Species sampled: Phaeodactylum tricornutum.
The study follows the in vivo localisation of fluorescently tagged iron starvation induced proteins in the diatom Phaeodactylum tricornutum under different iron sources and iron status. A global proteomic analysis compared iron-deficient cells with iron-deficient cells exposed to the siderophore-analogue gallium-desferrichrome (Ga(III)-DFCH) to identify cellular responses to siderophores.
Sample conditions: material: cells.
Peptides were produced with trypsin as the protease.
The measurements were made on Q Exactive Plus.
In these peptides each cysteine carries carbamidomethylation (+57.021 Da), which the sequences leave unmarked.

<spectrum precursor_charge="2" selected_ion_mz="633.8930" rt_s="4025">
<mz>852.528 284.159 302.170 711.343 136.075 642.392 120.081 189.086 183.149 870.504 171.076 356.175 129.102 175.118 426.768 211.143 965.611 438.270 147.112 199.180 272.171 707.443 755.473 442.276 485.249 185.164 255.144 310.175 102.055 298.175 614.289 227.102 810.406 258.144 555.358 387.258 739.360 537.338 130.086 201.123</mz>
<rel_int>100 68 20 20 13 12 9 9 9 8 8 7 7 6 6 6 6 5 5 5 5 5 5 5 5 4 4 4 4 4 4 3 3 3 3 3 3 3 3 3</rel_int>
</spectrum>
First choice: STLIPLSIGLPR
Estimated confidence: secure
Mass error: +0.6 ppm; Share of listed intensity explained: 70%; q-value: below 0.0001; Source protein: Phospholipid/glycerol acyltransferase domain-containing protein (PHATRDRAFT_42446, B7FRB8); Residues: 232-243; Precursor neutral mass: 1265.771 Da
Interpreted peaks:
175.118: y1
272.171: y2
442.276: y4
555.358: y5
642.392: y6
755.473: y7
852.528: y8
426.768: y8 2+
965.611: y9
189.086: b2
302.170: b3
255.144: y2-NH3
171.076: b2-H2O
284.159: b3-H2O
183.149: IP-CO internal
201.123: LS internal
211.143: IP internal
258.144: SIG internal
298.175: PLS internal